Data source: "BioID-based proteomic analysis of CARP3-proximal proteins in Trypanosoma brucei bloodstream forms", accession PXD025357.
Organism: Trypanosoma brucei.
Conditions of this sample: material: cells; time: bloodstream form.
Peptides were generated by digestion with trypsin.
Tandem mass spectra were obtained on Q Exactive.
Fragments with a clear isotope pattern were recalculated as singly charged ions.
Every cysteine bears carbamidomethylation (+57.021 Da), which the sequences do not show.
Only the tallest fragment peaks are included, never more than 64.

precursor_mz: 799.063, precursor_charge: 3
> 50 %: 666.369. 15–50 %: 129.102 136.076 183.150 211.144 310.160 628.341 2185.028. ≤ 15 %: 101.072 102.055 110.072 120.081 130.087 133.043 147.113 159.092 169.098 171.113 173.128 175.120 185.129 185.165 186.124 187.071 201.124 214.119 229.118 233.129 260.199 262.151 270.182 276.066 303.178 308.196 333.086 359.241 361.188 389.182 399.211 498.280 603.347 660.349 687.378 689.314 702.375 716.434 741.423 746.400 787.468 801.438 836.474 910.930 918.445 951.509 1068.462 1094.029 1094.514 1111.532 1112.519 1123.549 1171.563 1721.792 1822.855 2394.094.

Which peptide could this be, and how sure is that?
  LPPLFSSGEEGGLCDGLPAVHSR [0.99]

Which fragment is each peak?
175.120  y1+
262.151  y2+
399.211  y3+
498.280  y4+
666.369  y6+
836.474  y8+
951.509  y9+
1111.532  y10+
2185.028  y21+
211.144  b2+
308.196  b3+
1171.563  b12+
1094.514  y10-NH3+
183.150  a2+
169.098  int. PA
171.113  int. GL
187.071  int. GE
276.066  int. CD
333.086  int. CDG
102.055  imm E
110.072  imm H
120.081  imm F
133.043  imm C(cam)

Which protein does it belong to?
Uncharacterized protein (Tb04.1H19.600, Q584F7), residues 232 to 254.

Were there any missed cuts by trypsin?
No site was missed.

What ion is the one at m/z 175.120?
The peak at m/z 175.120 comes from y1+, that is, the last residue (R), charge 1+.